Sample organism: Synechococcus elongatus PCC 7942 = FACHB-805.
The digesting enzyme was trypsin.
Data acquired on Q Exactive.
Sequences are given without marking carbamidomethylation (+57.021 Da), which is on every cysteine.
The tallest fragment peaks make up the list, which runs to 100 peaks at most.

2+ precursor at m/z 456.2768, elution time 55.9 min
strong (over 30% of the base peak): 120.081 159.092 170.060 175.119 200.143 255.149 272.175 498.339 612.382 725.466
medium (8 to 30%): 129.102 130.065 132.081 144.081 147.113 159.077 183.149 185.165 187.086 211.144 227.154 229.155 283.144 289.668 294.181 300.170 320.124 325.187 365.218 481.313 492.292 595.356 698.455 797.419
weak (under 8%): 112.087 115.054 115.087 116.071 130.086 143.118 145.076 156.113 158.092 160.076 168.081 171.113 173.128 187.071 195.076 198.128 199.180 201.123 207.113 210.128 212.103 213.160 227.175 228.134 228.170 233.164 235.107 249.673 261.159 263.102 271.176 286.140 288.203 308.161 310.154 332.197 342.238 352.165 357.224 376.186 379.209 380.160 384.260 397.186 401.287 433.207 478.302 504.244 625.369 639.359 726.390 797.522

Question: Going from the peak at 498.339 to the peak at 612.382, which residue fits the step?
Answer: Peak-to-peak difference 114.043; matches asparagine (N), residue mass 114.043.

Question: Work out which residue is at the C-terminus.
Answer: Arginine, written R.

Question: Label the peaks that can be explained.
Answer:
  112.09 imm. R-NH3
  158.09 y1-NH3
  159.09 imm. W
  175.12 y1
  249.67 y4(2+)
  271.18 y2-NH3
  272.18 a2
  288.20 y2
  300.17 b2
  325.19 internal-LNP
  384.26 y3-NH3
  397.19 b3-NH3
  401.29 y3
  481.31 y4-NH3
  498.34 y4
  595.36 y5-NH3
  612.38 y5
  725.47 y6

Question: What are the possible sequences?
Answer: WLNPLLR (99%)